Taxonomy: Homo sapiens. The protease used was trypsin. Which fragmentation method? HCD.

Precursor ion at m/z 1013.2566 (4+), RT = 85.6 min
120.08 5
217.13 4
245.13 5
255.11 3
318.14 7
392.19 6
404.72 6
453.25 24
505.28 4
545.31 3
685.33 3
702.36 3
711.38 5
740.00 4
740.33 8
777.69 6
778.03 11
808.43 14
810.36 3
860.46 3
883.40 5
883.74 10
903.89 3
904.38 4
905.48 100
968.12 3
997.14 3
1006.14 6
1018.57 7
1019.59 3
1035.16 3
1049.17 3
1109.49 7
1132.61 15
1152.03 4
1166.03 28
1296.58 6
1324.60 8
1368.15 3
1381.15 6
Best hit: FPFIGEDDNDDGHPLHPSLNIPYGIRNLPPPLYYR isolated at M+1 - 60%; else FPFIGEDDNDDGHPLHPSLNIPYGIRN[Deamidated]LPPPLYYR - 15%; else FPFIGEDDNDDGHPLHPSLNIPYGIR[Deamidated]NLPPPLYYR - 10%
Protein: Proline-rich protein 27 (PRR27, Q6MZM9)
Residues: 20-54
Precursor neutral mass: 4048.997 Da (M+1 peak)
Ion assignments (first sequence):
711.38: y5
808.43: y6
404.72: y6++
905.48: y7
453.25: y7++
1018.57: y8
1132.61: y9
245.13: b2
392.19: b3
505.28: b4
903.89: b16++
1109.49: b20++
740.00: b20+++
1166.03: b21++
777.69: b21+++
1324.60: b24++
883.40: b24+++
1381.15: b25++
217.13: a2
318.14: PYG internal
120.08: imm F
740.33: b20+++ M+1
778.03: b21+++ M+1
883.74: b24+++ M+1